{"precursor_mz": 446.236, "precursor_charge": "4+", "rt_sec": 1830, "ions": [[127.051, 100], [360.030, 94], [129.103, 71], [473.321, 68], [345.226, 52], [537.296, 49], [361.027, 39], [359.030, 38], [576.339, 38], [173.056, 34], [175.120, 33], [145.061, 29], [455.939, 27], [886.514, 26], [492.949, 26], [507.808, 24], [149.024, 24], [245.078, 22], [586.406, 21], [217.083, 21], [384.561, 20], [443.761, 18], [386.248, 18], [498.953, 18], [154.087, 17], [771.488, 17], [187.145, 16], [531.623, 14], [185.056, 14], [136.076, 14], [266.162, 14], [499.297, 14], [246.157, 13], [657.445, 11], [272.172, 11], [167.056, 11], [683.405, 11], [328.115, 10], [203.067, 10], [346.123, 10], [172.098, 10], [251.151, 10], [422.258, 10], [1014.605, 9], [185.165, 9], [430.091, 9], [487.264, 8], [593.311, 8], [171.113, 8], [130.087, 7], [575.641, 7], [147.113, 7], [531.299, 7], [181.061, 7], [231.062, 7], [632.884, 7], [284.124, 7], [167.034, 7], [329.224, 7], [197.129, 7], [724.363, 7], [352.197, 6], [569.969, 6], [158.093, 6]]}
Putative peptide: GDDETLHKN[Deamidated]NALKVAR
Estimated probability: 0.98
Other contenders: none
Mods: deamidation on N9
Formula: C74H124N24O27
Share of listed intensity explained: 54%
Protein: Myosin-10 (Myh10, Q61879)
Observed mass: 1780.915 Da
Order taken from the database: none
Peaks accounted for: 473.321 y4, 345.226 y3, 537.296 y14(3+), 576.339 y10(2+), 173.056 b2, 175.120 y1, 145.061 a2, 455.939 y12(3+), 886.514 y8, 507.808 y9(2+), 245.078 internal DE, 586.406 y5, 217.083 internal DE-28, 384.561 y10(3+), 443.761 y8(2+), 386.248 y7(2+), 498.953 y13(3+), 771.488 y7, 266.162 internal HK, 499.297 y9-17(2+), 246.157 y2, 657.445 y6, 683.405 y12(2+), 328.115 internal DET-18, 203.067 internal DD-28, 346.123 internal DET, 251.151 internal LH, 422.258 y11(3+), 1014.605 y9, 171.113 internal VA, 575.641 y15(3+), 231.062 internal DD, 632.884 y11(2+), 329.224 y6(2+), 352.197 internal TLH, 158.093 y1-17

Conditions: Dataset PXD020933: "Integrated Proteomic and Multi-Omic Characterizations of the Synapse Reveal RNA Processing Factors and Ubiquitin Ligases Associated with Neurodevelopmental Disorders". Organisms in this study: Homo sapiens and Mus musculus. The sample: material: cortex; genotype: wild type; treatment: immunoprecipitation with anti-CUL3; time: adult; extract: immunoprecipitate. The proteins underwent trypsin digestion. Instrument and fragmentation method: Q Exactive, HCD.